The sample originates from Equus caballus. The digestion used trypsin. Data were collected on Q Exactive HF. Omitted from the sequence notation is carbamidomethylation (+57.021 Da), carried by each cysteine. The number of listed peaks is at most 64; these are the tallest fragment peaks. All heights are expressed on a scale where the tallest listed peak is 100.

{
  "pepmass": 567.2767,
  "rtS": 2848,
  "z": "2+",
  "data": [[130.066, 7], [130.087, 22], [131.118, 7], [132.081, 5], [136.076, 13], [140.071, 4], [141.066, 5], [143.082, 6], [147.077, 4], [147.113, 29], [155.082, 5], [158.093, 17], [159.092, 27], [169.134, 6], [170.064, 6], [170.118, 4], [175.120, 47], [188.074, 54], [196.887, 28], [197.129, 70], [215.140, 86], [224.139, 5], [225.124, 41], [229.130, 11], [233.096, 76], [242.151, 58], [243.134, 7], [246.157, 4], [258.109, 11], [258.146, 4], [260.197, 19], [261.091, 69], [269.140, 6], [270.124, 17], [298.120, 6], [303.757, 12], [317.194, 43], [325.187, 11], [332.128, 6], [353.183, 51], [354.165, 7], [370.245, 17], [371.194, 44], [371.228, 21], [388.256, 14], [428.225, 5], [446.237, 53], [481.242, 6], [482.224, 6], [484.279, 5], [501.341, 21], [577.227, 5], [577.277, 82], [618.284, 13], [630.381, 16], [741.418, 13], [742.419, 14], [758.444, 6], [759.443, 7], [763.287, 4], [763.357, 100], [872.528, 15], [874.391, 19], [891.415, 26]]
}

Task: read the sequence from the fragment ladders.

Neutral precursor mass: 1132.539 Da, from m/z 567.2767 at charge 2+.

y ions: C-terminus first, starting mass water plus a proton (19.018):
y1 175.120: +156.102 = R
y2 246.157: +71.037 = A
y3 317.194: +71.037 = A
y4 446.237: +129.043 = E
y5 577.277: +131.040 = M
y6 763.357: +186.080 = W
y7 891.415: +128.058 = Q
Subtract the last y ion from the whole peptide (MH+): 242.13 = a mass that would fit E + L/I, or K + N

b series, read from the N-terminus, starting from a proton (1.007):
b2 243.134: +242.127 = a mass that would fit E + L/I, or K + N
b3 371.194: +128.060 = Q

Putting the steps together: [242.127]QWMEAAR. This is not a full sequence.

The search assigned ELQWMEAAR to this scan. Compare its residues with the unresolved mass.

242.127 = EL (calculated 242.127)
Its calculated mass is 1132.534 Da, and the precursor gives 1132.539.

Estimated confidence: near certain
Peak annotations:
m/z 143.082: AA internal
m/z 158.093: y1-NH3
m/z 159.092: imm(W)
m/z 175.120: y1
m/z 215.140: a2
m/z 225.124: b2-H2O
m/z 229.130: y2-NH3
m/z 242.151: LQ internal
m/z 243.134: b2
m/z 246.157: y2
m/z 317.194: y3
m/z 332.128: MEA internal
m/z 353.183: b3-H2O
m/z 354.165: b3-NH3
m/z 371.194: b3
m/z 428.225: y4-H2O
m/z 446.237: y4
m/z 577.277: y5
m/z 763.357: y6
m/z 874.391: y7-NH3
m/z 891.415: y7
Likely co-fragmented peptide: MELQEIQLK (2+, m/z 566.31): y1 147.113, y2 260.197, b2 261.091, y3 388.256, y4 501.341, y5 630.381, y6 758.444